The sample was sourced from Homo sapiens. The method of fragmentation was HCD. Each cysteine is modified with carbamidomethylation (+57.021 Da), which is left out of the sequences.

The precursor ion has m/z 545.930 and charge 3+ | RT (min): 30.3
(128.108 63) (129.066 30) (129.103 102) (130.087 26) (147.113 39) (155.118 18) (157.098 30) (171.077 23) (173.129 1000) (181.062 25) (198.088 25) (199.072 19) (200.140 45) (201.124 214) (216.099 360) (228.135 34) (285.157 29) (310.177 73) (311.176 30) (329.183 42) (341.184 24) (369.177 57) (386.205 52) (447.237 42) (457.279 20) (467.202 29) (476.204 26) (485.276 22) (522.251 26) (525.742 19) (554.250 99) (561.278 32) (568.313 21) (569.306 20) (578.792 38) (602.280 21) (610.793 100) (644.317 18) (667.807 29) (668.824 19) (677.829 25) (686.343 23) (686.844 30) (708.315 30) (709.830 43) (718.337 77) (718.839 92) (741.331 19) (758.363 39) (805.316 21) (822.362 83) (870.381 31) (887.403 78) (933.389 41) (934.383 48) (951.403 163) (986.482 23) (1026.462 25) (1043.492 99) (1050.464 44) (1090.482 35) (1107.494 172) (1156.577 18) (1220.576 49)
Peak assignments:
- y1 +K, 147.113
- y2 +Y, 310.177
- y3 +H, 447.237
- y4 +N, 561.278
- y5 +M(+15.99), 708.315
- y6 +N, 822.362
- y7 +E, 951.403
- y7²⁺, 476.204
- y8 +V, 1050.464
- y8²⁺, 525.742
- y9 +G, 1107.494
- y9²⁺, 554.250
- y10 +L, 1220.576
- y10²⁺, 610.793
- y12²⁺ +TN, 718.337
- b2 +TV, 201.124
- y1-H2O, 129.103
- y1-NH3, 130.087
- y5-CH4SO, 644.317
- y6-CH4SO, 758.363
- y7-CH4SO, 887.403
- y7-H2O, 933.389
- y7-NH3, 934.383
- y7-H2O²⁺, 467.202
- y9-CH4SO, 1043.492
- y9-CH4SO²⁺, 522.251
- y10-CH4SO, 1156.577
- y10-CH4SO²⁺, 578.792
- y10-NH3²⁺, 602.280
- y12-CH4SO²⁺, 686.343
- y12-NH3²⁺, 709.830
- b6-H2O, 568.313
- a2, 173.129
- int GV, 157.098
- int TN-H2O, 198.088
- int NL-CO, 200.140
- int TN, 216.099
- int NL, 228.135
- int NLG, 285.157
- int TNL, 329.183
- int TNLG, 386.205
- y12-CH4SO²⁺ 13C, 686.844
- y12²⁺ 13C, 718.839
Peptide call: TVTNLGVENM(+15.99)NHYK
Certainty: fairly confident, 90%
Other contenders: none in contention
Mods: oxidation on M10
Monoisotopic mass: 1634.7723 Da
Intensity explained: 86%
Source protein: Tyrosine-protein phosphatase non-receptor type 9 (PTPN9, P43378)
Position in protein: 430-443
Measured neutral mass: 1634.768 Da